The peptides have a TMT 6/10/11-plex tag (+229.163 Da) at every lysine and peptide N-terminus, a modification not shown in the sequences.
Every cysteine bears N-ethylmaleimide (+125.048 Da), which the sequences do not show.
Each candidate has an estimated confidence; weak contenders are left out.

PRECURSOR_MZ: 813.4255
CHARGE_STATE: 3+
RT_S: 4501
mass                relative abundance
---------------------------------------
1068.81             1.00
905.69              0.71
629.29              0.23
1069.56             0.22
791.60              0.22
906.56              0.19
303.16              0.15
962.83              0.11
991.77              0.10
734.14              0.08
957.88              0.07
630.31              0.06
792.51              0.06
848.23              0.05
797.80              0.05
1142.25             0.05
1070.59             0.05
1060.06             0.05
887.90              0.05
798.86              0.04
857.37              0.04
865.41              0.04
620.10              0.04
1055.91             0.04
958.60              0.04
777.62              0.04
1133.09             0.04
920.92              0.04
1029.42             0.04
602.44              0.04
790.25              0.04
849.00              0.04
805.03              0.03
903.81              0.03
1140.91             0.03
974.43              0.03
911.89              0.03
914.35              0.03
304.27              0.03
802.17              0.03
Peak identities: y2 = 303.16 | y5 = 629.29 | y5 M+1 = 630.31 | b10(2+) = 734.14 | b11(2+) = 791.60 | b12(2+) = 848.23 | y7 = 857.37 | b13(2+) = 905.69 | b14(2+) = 962.83 | b16(2+) = 1068.81 | y9-H2O = 1069.56 | y9-H2O M+1 = 1070.59
Candidates, best first:
#1 VYYTLNVLRDDIDNPDQR (90%)
Modifications: only the fixed ones
Molecular formula: C104[13C]4H169N28[15N]O35
Calculated monoisotopic mass: 2437.2440 Da
Mass error: +4.4 ppm
Cleavages seen: 6 of 17
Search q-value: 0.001
Order not fixed by the main ion series: V1-D10, P15-D16, Q17-R18

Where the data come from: The analysed material came from Mus musculus. Digested with trypsin. Acquisition details: instrument LTQ Orbitrap Velos, fragmentation CID. Fragment tolerance: 0.5 m/z.